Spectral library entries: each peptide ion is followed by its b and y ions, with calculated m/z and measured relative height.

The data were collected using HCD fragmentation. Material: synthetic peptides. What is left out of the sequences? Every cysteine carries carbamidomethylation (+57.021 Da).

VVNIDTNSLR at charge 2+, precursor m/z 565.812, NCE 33
932.480,100.0[y8]  705.353,75.9[y6]  199.144,40.1[b2]  313.187,34.3[b3]  590.326,32.7[y5]  818.437,29.1[y7]  1031.548,6.4[y9]  175.119,6.1[y1]  489.278,5.3[y4]  375.235,3.1[y3]
288.203,1.7[y2]  426.271,1.4[b4]  409.722,0.9[y7^2]  466.743,0.8[y8^2]  516.278,0.6[y9^2]  541.298,0.6[b5]  353.180,0.3[y6^2]

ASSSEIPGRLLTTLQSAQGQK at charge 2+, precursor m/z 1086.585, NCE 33
1597.902,100.0[y15]  332.193,88.6[y3]  799.455,84.6[y15^2]  1554.849,63.9[b15]  531.283,49.2[y10^2]  531.289,49.2[y5]  147.113,47.8[y1]  1426.790,42.1[b14]  618.321,41.8[y6]  1111.611,39.5[b11]
462.183,38.1[b5]  855.997,32.2[y16^2]  1840.976,30.8[b18]  460.251,30.0[y4]  1313.706,22.6[b13]  1061.559,20.5[y10]

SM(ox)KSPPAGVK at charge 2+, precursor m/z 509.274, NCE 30
568.345,100.0[y6]  655.377,94.8[y7]  783.472,66.5[y8]  235.075,45.6[b2]  147.113,26.9[y1]  392.240,25.2[y8^2]  450.202,22.6[b4]  871.434,14.8[b9]  465.758,13.5[y9^2]  471.293,11.1[y5]
363.170,10.9[b3]  772.366,7.8[b8]  246.181,3.2[y2]

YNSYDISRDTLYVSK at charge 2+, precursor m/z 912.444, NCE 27
234.145,100.0[y2]  1590.743,66.4[b13]  333.213,57.7[y3]  1491.675,54.1[b12]  1328.612,46.2[b11]  147.113,33.9[y1]  496.277,32.4[y4]  1181.652,30.8[y10]  710.408,20.8[y6]  664.810,19.9[b11^2]
830.912,19.3[y14^2]  1114.480,18.6[b9]

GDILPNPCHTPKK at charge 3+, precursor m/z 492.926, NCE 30
539.777,100.0[y9^2]  867.451,54.2[y7]  286.140,41.2[b3]  596.319,32.7[y10^2]  434.229,17.2[y7^2]  491.250,14.2[y8^2]  147.113,10.0[y1]  372.261,8.3[y3]  173.056,6.6[b2]  981.493,6.3[y8]
601.785,5.3[b11^2]  1078.546,3.9[y9]  610.367,3.9[y5]  652.861,3.7[y11^2]  399.224,3.2[b4]  770.398,3.1[y6]  473.308,3.0[y4]  385.703,1.2[y6^2]

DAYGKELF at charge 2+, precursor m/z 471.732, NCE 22
756.393,100.0[y6]  378.700,88.2[y6^2]  593.329,84.5[y5]  166.086,75.7[y1]  187.071,67.3[b2]  777.378,42.7[b7]  664.294,14.6[b6]  350.135,13.7[b3]  414.219,6.2[y7^2]  279.170,6.1[y2]
536.308,5.5[y4]  535.251,2.5[b5]  407.156,2.3[b4]  389.193,1.5[b7^2]  408.213,1.5[y3]  332.650,1.0[b6^2]  827.430,0.8[y7]

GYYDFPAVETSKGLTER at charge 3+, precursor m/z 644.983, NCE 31
644.349,100.0[y12^2]  717.883,35.2[y13^2]  856.928,25.1[y15^2]  775.396,24.1[y14^2]  1020.532,17.1[y9]  221.092,13.6[b2]  891.489,11.9[y8]  575.315,11.4[y5]  595.822,9.9[y11^2]  1119.600,7.4[y10]
1287.690,7.2[y12]  790.442,6.9[y7]  560.304,6.2[y10^2]  1190.638,5.8[y11]  175.119,5.5[y1]  703.410,4.3[y6]  384.155,2.6[b3]  405.209,2.3[y3]  510.770,2.3[y9^2]  499.182,2.1[b4]
646.251,1.0[b5]  446.248,0.8[y8^2]

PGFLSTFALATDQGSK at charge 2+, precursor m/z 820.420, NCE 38
302.150,100.0[b3]  155.081,89.0[b2]  635.299,32.8[y6]  706.337,30.9[y7]  419.225,27.5[y4]  147.113,22.4[y1]  890.458,20.4[y9]  534.252,17.4[y5]  819.421,16.9[y8]  291.166,15.8[y3]
415.234,13.0[b4]  1225.606,11.2[y12]  502.266,9.8[b5]  1037.526,9.0[y10]  1138.574,8.9[y11]  234.145,8.3[y2]  1349.674,3.9[b13]  1338.690,2.9[y13]

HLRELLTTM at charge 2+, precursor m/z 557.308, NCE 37
649.378,100.0[b5]  762.462,93.9[b6]  150.058,92.4[y1]  325.193,87.0[b5^2]  251.106,79.8[y2]  381.735,64.6[b6^2]  268.651,41.2[b4^2]  536.294,30.8[b4]  976.550,26.4[y8]  251.150,26.2[b2]
432.259,20.0[b7^2]  407.251,15.7[b3]  964.557,8.5[b8]  482.782,6.3[b8^2]

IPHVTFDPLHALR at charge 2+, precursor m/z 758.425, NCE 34
706.436,100.0[y6]  1069.579,61.7[y9]  1168.647,30.8[y10]  653.357,25.5[y11^2]  701.883,20.6[y12^2]  348.197,19.5[b6^2]  348.203,19.5[b3]  1305.706,14.2[y11]  968.531,13.1[y8]  175.119,11.3[y1]
821.463,9.0[y7]  447.271,5.8[b4]  211.144,4.1[b2]  810.414,4.1[b7]  496.299,3.6[y4]  359.240,3.4[y3]  288.203,2.4[y2]  584.827,2.1[y10^2]  548.319,1.7[b5]  535.293,1.2[y9^2]
907.467,1.0[b8]

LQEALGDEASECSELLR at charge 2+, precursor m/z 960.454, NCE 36
1365.595,100.0[y12]  242.150,83.2[b2]  371.193,47.2[b3]  1193.547,46.5[y10]  1064.504,45.5[y9]  1478.679,41.2[y13]  993.467,40.0[y8]  175.119,38.4[y1]  777.392,25.8[y6]  1308.574,24.9[y11]
1678.759,19.3[y15]  1549.716,19.1[y14]  401.287,18.6[y3]  442.230,18.3[b4]  906.435,12.8[y7]  617.362,10.5[y5]  288.203,9.7[y2]  530.330,6.5[y4]  555.314,1.9[b5]

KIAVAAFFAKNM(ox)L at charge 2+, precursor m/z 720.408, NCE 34
521.275,100.0[y4]  592.312,84.7[y5]  313.223,57.8[b3]  393.180,51.8[y3]  242.186,48.5[b2]  739.381,47.1[y6]  412.292,43.2[b4]  1028.523,39.8[y9]  279.137,39.1[y2]  886.449,34.3[y7]
483.329,32.3[b5]  554.366,31.7[b6]  1198.629,27.8[y11]  957.486,26.0[y8]  701.434,25.7[b7]  919.540,25.2[b9]  848.503,18.4[b8]  1127.592,12.6[y10]  581.343,12.0[b11^2]  1047.635,8.4[b10]
1311.713,6.3[y12]  654.860,4.3[b12^2]  1161.678,3.3[b11]  132.102,3.3[y1]

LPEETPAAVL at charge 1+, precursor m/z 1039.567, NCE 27
470.297,100.0[y5]  570.277,84.2[b5]  908.472,82.3[b9]  809.404,59.5[b8]  738.367,24.6[b7]  469.229,16.6[b4]  571.345,16.1[y6]  926.483,13.7[y9]  340.187,6.0[b3]  211.144,5.7[b2]
667.330,3.8[b6]  700.388,2.3[y7]  302.207,1.9[y3]  231.170,1.0[y2]  373.245,0.7[y4]

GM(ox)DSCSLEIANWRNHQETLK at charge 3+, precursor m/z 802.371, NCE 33
1101.024,100.0[y18^2]  919.979,75.3[y15^2]  819.921,68.0[y13^2]  1043.510,65.0[y17^2]  999.994,57.6[y16^2]  205.064,53.2[b2]  876.463,50.5[y14^2]  147.113,42.5[y1]  755.400,37.5[y12^2]  755.405,37.5[y6]
320.091,34.6[b3]  698.858,33.1[y11^2]  407.123,17.9[b4]  1396.708,14.2[y11]  361.245,13.6[y3]  618.346,8.3[y5]  1325.671,8.0[y10]  490.287,7.3[y4]  606.318,6.5[y9^2]  260.197,6.1[y2]
567.154,4.4[b5]